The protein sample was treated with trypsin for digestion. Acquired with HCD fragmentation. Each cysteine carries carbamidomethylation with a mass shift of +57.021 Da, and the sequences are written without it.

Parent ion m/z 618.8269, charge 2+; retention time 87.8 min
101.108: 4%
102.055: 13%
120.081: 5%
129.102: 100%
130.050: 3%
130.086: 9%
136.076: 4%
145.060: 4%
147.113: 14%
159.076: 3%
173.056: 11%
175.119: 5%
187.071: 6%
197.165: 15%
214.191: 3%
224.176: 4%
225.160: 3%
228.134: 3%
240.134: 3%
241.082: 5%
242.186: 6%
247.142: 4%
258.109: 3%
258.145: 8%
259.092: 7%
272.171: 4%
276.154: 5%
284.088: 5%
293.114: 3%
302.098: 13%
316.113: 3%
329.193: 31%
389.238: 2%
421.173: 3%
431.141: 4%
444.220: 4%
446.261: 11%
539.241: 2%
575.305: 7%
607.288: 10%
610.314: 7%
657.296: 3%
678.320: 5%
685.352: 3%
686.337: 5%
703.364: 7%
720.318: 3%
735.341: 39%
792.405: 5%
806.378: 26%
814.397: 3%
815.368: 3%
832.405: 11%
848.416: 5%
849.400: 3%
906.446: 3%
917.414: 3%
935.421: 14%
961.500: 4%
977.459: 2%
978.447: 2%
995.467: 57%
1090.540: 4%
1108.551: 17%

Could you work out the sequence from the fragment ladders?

The precursor, m/z 618.8269 with charge state 2+, has neutral mass 1235.639 Da.

From the C-terminus, the y series, with water plus one proton (19.018) as its origin:
y1 147.113: +128.095 = K
y2 276.154: +129.041 = E
y3 389.238: +113.084 = L/I
y4 446.261: +57.023 = G
y5 575.305: +129.044 = E
y6 703.364: +128.059 = Q
y7 832.405: +129.041 = E
y8 995.467: +163.062 = Y
y9 1108.551: +113.084 = L/I
Spacing between the final y ion and MH+: 128.10 = K

The b-ion series, read from the N-terminus, with a start of 1.007 (one proton):
b2 242.186: +241.179 = perhaps K + L/I (order unknown)
b 848.416: +606.230 = an unassigned stretch
b 961.500: +113.084 = L/I
b 1090.540: +129.040 = E
Whole peptide (MH+, less water) minus the last b ion: 128.10 = K

matched_peptide = KIYEQEGLEK; calculated_mass = 1235.640 Da. The ladders do not distinguish L from I.

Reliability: 0.99
Peak identities:
- 101.108: a1
- 102.055: imm. E
- 129.102: y1-H2O
- 130.086: y1-NH3
- 136.076: imm. Y
- 147.113: y1
- 214.191: a2
- 224.176: b2-H2O
- 225.160: b2-NH3
- 242.186: b2
- 258.145: y2-H2O
- 276.154: y2
- 389.238: y3
- 421.173: internal-YEQ
- 446.261: y4
- 575.305: y5
- 610.314: p-NH3^2
- 685.352: y6-H2O
- 686.337: y6-NH3
- 703.364: y6
- 814.397: y7-H2O
- 832.405: y7
- 848.416: b7
- 961.500: b8
- 977.459: y8-H2O
- 978.447: y8-NH3
- 995.467: y8
- 1090.540: b9
- 1108.551: y9